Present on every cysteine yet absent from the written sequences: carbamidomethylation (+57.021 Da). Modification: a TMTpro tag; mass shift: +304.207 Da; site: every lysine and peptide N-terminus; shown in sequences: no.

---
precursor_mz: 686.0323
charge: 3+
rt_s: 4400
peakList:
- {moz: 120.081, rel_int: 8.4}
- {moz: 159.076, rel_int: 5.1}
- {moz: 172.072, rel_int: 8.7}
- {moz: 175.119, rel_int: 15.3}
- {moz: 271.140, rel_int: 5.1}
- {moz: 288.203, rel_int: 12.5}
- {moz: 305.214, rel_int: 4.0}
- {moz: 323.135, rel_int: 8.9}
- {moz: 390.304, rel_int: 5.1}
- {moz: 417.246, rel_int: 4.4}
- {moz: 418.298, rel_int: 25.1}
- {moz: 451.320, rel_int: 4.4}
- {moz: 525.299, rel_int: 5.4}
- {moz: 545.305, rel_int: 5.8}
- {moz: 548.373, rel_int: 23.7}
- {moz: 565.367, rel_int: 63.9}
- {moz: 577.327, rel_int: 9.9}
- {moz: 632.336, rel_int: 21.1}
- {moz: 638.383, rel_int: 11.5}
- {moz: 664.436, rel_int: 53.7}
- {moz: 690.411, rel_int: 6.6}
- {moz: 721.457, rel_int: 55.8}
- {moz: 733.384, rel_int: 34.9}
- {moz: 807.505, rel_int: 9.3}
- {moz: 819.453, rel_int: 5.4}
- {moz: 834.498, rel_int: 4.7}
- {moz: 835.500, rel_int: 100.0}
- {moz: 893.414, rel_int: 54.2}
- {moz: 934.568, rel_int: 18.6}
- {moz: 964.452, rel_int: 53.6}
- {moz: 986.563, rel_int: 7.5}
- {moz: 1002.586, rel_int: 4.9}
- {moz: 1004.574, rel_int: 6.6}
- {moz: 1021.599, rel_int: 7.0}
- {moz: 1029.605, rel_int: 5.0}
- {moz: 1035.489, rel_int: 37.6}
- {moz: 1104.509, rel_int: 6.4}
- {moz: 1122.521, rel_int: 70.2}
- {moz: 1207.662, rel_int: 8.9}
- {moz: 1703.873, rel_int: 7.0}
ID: IFVGNVSAACTSQELR - firm
Modifications: only the fixed ones
Elemental formula: C82[13C]7H147N23[15N]2O28S
Error: +0.3 ppm
Explained intensity: 86%
Cleavages seen: 15 of 15
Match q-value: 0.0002
Measured neutral mass: 2055.075 Da
Order not fixed by the main ion series: none
Identified fragments: imm. F (120.081) | int(SA) (159.076) | int(GN) (172.072) | y(1) (175.119) | int(VGN) (271.140) | y(2) (288.203) | whole tag (305.214) | a(1) (390.304) | y(3) (417.246) | b(1) (418.298) | y(4) (545.305) | b(2) (565.367) | y(5) (632.336) | b(3) (664.436) | b(4) (721.457) | y(6) (733.384) | a(5) (807.505) | b(5) (835.500) | y(7) (893.414) | b(6) (934.568) | y(8) (964.452) | b(7)-17 (1004.574) | b(7) (1021.599) | y(9) (1035.489) | y(10)-18 (1104.509) | y(10) (1122.521)

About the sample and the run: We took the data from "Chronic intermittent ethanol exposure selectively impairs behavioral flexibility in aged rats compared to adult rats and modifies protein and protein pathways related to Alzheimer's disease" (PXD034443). The sample was obtained from Rattus norvegicus. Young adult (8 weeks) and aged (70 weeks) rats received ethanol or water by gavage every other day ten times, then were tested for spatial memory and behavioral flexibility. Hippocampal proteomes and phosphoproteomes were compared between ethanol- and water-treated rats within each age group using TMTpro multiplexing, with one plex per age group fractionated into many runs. The sample: material: hippocampus; time: young adult (8 weeks old at start); tmt mix: ethanol gavage and water gavage rats; fraction: 11. Digestion was done with trypsin. Measurements were performed with Q Exactive HF as the instrument.